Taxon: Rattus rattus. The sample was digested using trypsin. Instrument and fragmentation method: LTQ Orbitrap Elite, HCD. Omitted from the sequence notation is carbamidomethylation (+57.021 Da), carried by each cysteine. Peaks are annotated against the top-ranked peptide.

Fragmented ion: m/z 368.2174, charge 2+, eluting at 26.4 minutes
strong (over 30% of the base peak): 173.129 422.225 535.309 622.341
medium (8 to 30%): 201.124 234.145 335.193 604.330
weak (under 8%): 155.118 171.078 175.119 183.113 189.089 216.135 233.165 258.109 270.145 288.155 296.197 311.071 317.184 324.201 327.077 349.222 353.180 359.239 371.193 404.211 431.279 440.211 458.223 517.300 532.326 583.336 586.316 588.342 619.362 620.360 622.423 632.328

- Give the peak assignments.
  171.08 is int(ST-H2O), 173.13 is a2, 183.11 is b2-H2O, 189.09 is int(ST), 201.12 is b2, 216.14 is y2-H2O, 234.15 is y2, 270.15 is int(SLS-H2O), 288.16 is int(SLS), 296.20 is b3-H2O, 317.18 is y3-H2O, 335.19 is y3, 404.21 is y4-H2O, 422.23 is y4, 517.30 is y5-H2O, 535.31 is y5, 604.33 is y6-H2O, 622.34 is y6

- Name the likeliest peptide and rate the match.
  - LSLSTSK (confidence 99%)

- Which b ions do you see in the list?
  b2.

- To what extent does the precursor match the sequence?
  A theoretical m/z of 368.2160 puts the error at +3.8 ppm.

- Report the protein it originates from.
  Vacuolar protein sorting 13 homolog C (Vps13c, A0A8I5ZMR7, Rattus norvegicus), residues 2108 to 2114 (shared; other genes: 1).

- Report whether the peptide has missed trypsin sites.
  No site was missed.